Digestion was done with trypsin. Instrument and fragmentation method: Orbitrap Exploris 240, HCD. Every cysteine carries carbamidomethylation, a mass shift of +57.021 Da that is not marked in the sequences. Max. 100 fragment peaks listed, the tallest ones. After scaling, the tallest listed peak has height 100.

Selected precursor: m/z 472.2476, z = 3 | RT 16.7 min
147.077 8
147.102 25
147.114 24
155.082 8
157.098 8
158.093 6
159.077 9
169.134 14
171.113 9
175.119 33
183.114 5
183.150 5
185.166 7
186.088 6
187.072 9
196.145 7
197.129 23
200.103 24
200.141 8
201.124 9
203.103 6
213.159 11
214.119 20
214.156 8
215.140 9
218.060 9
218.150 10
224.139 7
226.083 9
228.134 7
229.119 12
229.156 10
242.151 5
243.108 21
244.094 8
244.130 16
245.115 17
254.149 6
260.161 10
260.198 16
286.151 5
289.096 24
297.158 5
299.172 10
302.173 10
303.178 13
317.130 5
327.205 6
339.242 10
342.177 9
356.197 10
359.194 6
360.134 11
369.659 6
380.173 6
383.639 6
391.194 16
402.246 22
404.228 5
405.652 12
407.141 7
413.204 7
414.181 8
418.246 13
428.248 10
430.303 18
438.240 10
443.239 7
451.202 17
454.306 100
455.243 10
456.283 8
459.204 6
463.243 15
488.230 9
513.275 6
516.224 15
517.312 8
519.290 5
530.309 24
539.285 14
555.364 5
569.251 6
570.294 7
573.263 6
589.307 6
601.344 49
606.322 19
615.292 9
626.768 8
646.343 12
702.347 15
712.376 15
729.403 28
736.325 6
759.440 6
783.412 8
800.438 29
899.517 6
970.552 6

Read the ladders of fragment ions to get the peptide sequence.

The precursor is at m/z 472.2476, its charge is 3+, and its neutral mass is 1413.721 Da.

Series: y; read from: C-terminus; start: water plus a proton (19.018):
y1 175.119: +156.101 = R
y2 303.178: +128.059 = Q
y3 402.246: +99.068 = V
y4 530.309: +128.063 = Q
y5 601.344: +71.035 = A
y6 729.403: +128.059 = Q
y7 800.438: +71.035 = A
y8 899.517: +99.079 = V
y9 970.552: +71.035 = A
Spacing between the final y ion and MH+: 444.18 = unidentified residues

b ladder as read from the N-terminus, with a proton (1.007) as the base:
b ion 157.098: +156.091 = a gap consistent with R, or G + V
b ion 317.130: +160.032 = C(+57.02)
b ion 516.224: +199.094 = a gap consistent with A + Q
b ion 615.292: +99.068 = V

Joining the ladders at b 317.130 and y 970.552: 128.05 = a gap consistent with Q, or A + G

Together the steps give [156.091]C[128.05]AVAQAQVQR, with each open stretch written as its mass.

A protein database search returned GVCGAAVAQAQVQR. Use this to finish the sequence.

GV weighs 156.090, for the gap of 156.091.
GA weighs 128.059, for the gap of 128.05.
Its calculated mass is 1413.715 Da, and the precursor gives 1413.721.

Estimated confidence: secure, 99%
Fragment assignments:
175.12  y1+ +R
303.18  y2+ +Q
402.25  y3+ +V
530.31  y4+ +Q
601.34  y5+ +A
729.40  y6+ +Q
800.44  y7+ +A
899.52  y8+ +V
970.55  y9+ +A
157.10  b2+ +GV
317.13  b3+ +C
516.22  b6+ +GAA
615.29  b7+ +V
158.09  y1-NH3+
286.15  y2-NH3+
513.28  y4-NH3+
712.38  y6-NH3+
783.41  y7-NH3+
488.23  a6+
200.10  int. GAA
242.15  int. AAV
289.10  int. CGA
299.17  int. VAQ
360.13  int. CGAA
Likely co-fragmented peptide: ADSKGNYASTGVSR (3+, m/z 471.56): b2+ 187.07, y5+ 519.29, b6+ 573.26, y6+ 606.32, b7+ 736.33